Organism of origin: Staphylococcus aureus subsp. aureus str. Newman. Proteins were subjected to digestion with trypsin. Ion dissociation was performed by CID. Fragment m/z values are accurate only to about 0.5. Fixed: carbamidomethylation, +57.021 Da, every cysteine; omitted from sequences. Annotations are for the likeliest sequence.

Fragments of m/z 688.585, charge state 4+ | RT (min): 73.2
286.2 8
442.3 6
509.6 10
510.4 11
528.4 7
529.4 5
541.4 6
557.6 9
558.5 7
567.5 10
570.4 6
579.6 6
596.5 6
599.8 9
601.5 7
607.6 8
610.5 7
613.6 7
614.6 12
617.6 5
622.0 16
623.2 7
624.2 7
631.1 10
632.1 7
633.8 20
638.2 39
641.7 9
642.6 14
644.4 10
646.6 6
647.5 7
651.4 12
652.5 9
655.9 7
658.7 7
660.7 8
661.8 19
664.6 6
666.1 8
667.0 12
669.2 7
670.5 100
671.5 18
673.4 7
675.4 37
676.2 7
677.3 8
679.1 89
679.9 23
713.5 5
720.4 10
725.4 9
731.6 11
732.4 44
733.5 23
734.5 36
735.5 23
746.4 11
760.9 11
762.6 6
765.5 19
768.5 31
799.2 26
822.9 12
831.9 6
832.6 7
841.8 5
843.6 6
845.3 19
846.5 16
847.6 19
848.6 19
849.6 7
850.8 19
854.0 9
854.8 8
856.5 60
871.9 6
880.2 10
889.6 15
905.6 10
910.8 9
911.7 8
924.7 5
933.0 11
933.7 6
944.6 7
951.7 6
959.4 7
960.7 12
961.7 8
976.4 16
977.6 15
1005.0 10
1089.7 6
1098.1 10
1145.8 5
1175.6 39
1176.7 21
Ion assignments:
* 832.6 = y15++
* 889.6 = y16++ +N
* 933.0 = y17++ +S
* 976.4 = y18++ +S
* 1005.0 = y19++ +G
* 670.5 = y19+++
* 1098.1 = y21++ +GE
* 732.4 = y21+++
* 765.5 = y22+++ +V
* 799.2 = y23+++ +T
* 856.5 = y25+++ +TA
* 286.2 = b3 +IAT
* 725.4 = b8-H2O
* 768.5 = y14++ or b16++
Possible identities:
1) IATATVGEGSSNQGDFHEGLNFAGVHK[Label:13C(6)15N(2)]	0.99
Modifications: a heavy SILAC label on K27
Chemical formula: C112[13C]6H179N33[15N]2O41
Monoisotopic mass: 2750.3140 Da
Backbone bonds with an ion: 10 of 26
Order not fixed by the main ion series: I1-A2, G7-E8, Q13-K27